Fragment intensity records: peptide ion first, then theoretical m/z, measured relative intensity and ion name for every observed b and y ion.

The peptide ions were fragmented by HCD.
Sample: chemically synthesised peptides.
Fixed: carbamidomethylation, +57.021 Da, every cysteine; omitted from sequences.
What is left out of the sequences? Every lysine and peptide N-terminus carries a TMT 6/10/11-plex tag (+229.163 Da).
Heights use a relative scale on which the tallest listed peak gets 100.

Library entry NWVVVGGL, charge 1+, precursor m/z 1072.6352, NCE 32
246.145 [1%] [y(3)]
344.213 [31%] [b(1)]
345.213 [2%] [y(4)]
444.282 [1%] [y(5)]
530.292 [64%] [b(2)]
629.361 [100%] [b(3)]
728.429 [94%] [b(4)]
827.498 [40%] [b(5)]
884.519 [14%] [b(6)]
941.541 [6%] [b(7)]

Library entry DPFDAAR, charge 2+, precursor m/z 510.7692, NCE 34
175.119 [47%] [y(1)]
246.156 [2%] [y(2)]
317.193 [90%] [y(3)]
338.674 [2%] [y(6)^2]
345.197 [89%] [b(1)]
432.220 [3%] [y(4)]
442.250 [5%] [b(2)]
579.289 [2%] [y(5)]
589.318 [7%] [b(3)]
676.341 [100%] [y(6)]
704.345 [77%] [b(4)]
775.382 [23%] [b(5)]
846.419 [11%] [b(6)]

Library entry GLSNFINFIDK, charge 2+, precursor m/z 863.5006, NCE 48
287.192 [83%] [b(1)]
376.276 [74%] [y(1)]
400.276 [45%] [b(2)]
487.308 [39%] [b(3)]
491.303 [19%] [y(2)]
601.351 [100%] [b(4)]
604.387 [9%] [y(3)]
748.419 [39%] [b(5)]
751.455 [5%] [y(4)]
861.503 [14%] [b(6)]
865.498 [5%] [y(5)]
975.546 [14%] [b(7)]
978.582 [1%] [y(6)]
1122.615 [1%] [b(8)]

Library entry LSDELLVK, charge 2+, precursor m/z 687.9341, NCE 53
343.254 [28%] [b(1)]
376.276 [22%] [y(1)]
430.286 [13%] [b(2)]
475.344 [8%] [y(2)]
545.313 [100%] [b(3)]
588.428 [3%] [y(3)]
674.356 [48%] [b(4)]
787.440 [9%] [b(5)]

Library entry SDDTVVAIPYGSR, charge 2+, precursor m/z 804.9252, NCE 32
175.119 [28%] [y(1)]
262.151 [2%] [y(2)]
317.202 [15%] [b(1)]
319.172 [5%] [y(3)]
432.229 [47%] [b(2)]
482.236 [2%] [y(4)]
547.256 [100%] [b(3)]
579.289 [70%] [y(5)]
648.304 [21%] [b(4)]
692.373 [14%] [y(6)]
747.372 [46%] [b(5)]
763.410 [31%] [y(7)]
846.441 [48%] [b(6)]
862.478 [29%] [y(8)]
917.478 [100%] [b(7)]
961.547 [16%] [y(9)]
1030.562 [74%] [b(8)]
1062.594 [85%] [y(10)]
1177.621 [39%] [y(11)]
1290.678 [2%] [b(10)]
1292.648 [15%] [y(12)]
1434.731 [10%] [b(12)]

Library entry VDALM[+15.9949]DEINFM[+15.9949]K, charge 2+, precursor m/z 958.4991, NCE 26
329.239 [40%] [b(1)]
376.276 [28%] [y(1)]
444.266 [100%] [b(2)]
515.303 [29%] [b(3)]
523.311 [18%] [y(2)]
628.387 [38%] [b(4)]
670.380 [12%] [y(3)]
775.422 [14%] [b(5)]
784.422 [25%] [y(4)]
890.449 [57%] [b(6)]
897.507 [15%] [y(5)]
1019.492 [18%] [b(7)]
1026.549 [48%] [y(6)]
1132.576 [18%] [b(8)]
1141.576 [14%] [y(7)]
1246.619 [11%] [b(9)]
1288.611 [15%] [y(8)]
1393.687 [10%] [b(10)]
1401.696 [8%] [y(9)]
1472.733 [35%] [y(10)]
1540.723 [6%] [b(11)]
1587.760 [14%] [y(11)]

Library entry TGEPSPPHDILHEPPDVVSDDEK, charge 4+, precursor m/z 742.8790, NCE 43
331.218 [7%] [b(1)]
376.276 [42%] [y(1)]
388.239 [11%] [b(2)]
461.240 [1%] [y(6)^2]
505.318 [46%] [y(2)]
516.769 [11%] [b(8)^2]
517.282 [78%] [b(3)]
547.281 [1%] [b(13)^3]
574.283 [100%] [b(9)^2]
579.632 [2%] [b(14)^3]
614.335 [9%] [b(4)]
620.345 [31%] [y(3)]
630.825 [41%] [b(10)^2]
650.325 [2%] [b(16)^3]
665.340 [8%] [y(10)^2]
683.348 [32%] [b(17)^3]
687.367 [19%] [b(11)^2]
701.367 [69%] [b(5)]
735.372 [17%] [y(4)]
755.896 [7%] [b(12)^2]
798.419 [2%] [b(6)]
820.418 [7%] [b(13)^2]
822.404 [44%] [y(5)]
868.944 [1%] [b(14)^2]
911.475 [1%] [y(14)^2]
921.473 [11%] [y(6)]
974.984 [2%] [b(16)^2]
1020.541 [3%] [y(7)]
1032.531 [2%] [b(8)]
1135.568 [2%] [y(8)]
1147.558 [9%] [b(9)]
1232.621 [3%] [y(9)]
1260.642 [3%] [b(10)]
1373.726 [3%] [b(11)]